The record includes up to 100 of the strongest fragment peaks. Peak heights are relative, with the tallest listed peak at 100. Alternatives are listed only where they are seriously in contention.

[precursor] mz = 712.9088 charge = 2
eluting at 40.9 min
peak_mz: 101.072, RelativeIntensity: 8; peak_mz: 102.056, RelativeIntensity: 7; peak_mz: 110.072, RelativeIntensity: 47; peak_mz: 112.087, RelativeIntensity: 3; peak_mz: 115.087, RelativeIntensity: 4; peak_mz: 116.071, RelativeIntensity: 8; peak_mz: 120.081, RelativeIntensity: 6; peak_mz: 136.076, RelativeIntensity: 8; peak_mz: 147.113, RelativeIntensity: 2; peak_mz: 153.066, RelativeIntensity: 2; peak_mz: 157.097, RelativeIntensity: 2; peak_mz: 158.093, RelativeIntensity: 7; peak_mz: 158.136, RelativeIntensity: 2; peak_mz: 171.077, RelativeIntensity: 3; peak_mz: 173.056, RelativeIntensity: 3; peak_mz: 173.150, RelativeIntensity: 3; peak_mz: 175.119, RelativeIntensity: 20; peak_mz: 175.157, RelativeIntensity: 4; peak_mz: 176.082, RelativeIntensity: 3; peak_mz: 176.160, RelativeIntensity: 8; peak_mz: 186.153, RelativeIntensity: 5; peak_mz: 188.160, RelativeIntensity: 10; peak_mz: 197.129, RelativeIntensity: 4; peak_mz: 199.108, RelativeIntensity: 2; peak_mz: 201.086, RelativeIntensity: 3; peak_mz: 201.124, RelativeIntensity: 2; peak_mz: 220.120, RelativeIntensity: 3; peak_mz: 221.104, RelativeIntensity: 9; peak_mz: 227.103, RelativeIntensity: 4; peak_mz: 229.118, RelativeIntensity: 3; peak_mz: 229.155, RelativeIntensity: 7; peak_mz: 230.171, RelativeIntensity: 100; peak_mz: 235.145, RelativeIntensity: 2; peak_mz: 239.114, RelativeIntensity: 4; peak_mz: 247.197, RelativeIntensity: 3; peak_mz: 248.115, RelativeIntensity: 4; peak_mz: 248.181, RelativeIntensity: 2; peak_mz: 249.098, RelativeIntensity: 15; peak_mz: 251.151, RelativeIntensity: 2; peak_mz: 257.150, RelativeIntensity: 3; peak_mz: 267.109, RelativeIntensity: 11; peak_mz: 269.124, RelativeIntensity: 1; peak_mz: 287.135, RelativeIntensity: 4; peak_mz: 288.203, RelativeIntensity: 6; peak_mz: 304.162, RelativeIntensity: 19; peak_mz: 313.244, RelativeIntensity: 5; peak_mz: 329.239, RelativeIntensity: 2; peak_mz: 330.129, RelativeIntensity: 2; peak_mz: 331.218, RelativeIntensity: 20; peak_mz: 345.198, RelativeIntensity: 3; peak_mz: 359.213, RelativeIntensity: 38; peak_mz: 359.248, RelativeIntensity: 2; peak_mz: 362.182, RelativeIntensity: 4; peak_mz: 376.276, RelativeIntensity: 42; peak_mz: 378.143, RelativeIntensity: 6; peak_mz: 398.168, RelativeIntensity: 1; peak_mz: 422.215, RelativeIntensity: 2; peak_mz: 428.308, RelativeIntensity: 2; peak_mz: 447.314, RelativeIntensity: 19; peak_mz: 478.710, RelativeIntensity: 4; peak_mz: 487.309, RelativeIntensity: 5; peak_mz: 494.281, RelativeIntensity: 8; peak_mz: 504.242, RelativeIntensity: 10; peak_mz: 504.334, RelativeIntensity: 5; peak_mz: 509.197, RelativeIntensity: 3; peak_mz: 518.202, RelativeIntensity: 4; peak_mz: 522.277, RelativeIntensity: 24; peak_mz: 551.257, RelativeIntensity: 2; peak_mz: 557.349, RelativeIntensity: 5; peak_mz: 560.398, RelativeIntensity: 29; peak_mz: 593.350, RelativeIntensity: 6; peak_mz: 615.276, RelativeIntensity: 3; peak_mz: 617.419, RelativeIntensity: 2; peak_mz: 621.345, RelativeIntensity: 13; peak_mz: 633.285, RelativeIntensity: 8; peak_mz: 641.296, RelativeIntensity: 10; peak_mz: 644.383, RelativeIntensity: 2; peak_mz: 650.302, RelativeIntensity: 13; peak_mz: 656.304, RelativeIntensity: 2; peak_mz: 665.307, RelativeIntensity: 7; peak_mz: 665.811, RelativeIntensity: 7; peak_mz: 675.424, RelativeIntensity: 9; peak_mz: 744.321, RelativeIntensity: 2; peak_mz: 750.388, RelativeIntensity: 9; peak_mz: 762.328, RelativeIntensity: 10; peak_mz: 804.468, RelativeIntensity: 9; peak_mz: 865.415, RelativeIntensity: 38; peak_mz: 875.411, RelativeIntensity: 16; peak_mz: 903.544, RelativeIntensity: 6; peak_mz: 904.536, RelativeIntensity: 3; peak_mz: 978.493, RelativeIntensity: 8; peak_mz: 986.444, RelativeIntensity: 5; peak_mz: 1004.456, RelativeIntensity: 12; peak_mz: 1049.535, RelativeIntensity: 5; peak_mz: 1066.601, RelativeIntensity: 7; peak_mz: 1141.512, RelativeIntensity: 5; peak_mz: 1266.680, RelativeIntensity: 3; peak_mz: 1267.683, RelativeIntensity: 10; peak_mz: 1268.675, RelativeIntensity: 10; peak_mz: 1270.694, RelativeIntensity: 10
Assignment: [TMT6plex]-EYVEDLAK[TMT6plex] [confident]
Elemental formula: C59[13C]8H107N11[15N]2O20
Precursor mass error: +4.6 ppm
Cleavages seen: 7 of 7
From protein: Peroxiredoxin-like 2C (Prxl2c, Q9D1A0)
Residues: 73-80
Organism: Mus musculus
Observed mass: 1423.803 Da
Marked peaks: 376.276 y1, 447.314 y2, 560.398 y3, 675.424 y4, 804.468 y5, 903.544 y6, 1066.601 y7, 359.213 b1, 522.277 b2, 621.345 b3, 750.388 b4, 865.415 b5, 978.493 b6, 1049.535 b7, 359.248 y1-NH3, 331.218 a1, 494.281 a2, 593.350 a3, 102.056 E immonium, 136.076 Y immonium, 230.171 intact tag

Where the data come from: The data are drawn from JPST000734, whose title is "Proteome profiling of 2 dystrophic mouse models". Sample source (organism): Mus musculus. Peptides were produced with trypsin as the protease. Which instrument and fragmentation? Q Exactive and HCD.